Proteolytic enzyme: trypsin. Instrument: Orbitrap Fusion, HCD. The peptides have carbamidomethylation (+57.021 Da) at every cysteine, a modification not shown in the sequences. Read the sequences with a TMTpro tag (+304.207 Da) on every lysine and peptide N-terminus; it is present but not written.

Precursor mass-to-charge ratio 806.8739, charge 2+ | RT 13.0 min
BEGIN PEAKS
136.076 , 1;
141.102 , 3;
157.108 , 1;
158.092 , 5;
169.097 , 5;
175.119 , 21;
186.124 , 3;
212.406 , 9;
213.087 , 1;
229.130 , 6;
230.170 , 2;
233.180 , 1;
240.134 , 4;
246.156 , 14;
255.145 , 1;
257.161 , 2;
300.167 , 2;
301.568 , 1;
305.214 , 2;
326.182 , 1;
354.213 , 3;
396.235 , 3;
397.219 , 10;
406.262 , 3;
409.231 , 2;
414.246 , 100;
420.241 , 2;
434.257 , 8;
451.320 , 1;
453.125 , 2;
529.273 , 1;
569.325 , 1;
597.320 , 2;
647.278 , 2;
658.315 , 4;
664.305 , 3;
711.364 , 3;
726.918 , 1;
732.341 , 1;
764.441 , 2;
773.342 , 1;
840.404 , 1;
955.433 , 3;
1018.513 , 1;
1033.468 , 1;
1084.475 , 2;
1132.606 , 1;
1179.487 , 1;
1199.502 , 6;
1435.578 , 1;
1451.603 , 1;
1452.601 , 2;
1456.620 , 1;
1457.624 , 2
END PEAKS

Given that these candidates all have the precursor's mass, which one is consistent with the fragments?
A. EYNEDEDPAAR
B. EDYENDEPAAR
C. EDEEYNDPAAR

A = EYNEDEDPAAR. Compare the matched b and y ions: 14 for A, 8 for B and 8 for C.

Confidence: confident
Annotated peaks: 136.076 immonium Y, 141.102 int. PA-CO, 157.108 y1-H2O, 158.092 y1-NH3, 169.097 int. PA, 175.119 y1, 213.087 int. DP, 229.130 y2-NH3, 240.134 int. PAA, 246.156 y2, 300.167 y3-NH3, 305.214 whole tag, 396.235 y4-H2O, 397.219 y4-NH3, 406.262 a1, 414.246 y4, 434.257 b1, 529.273 y5, 569.325 a2, 597.320 b2, 658.315 y6, 711.364 b3, 773.342 y7, 840.404 b4, 955.433 b5, 1084.475 b6, 1179.487 y10, 1199.502 b7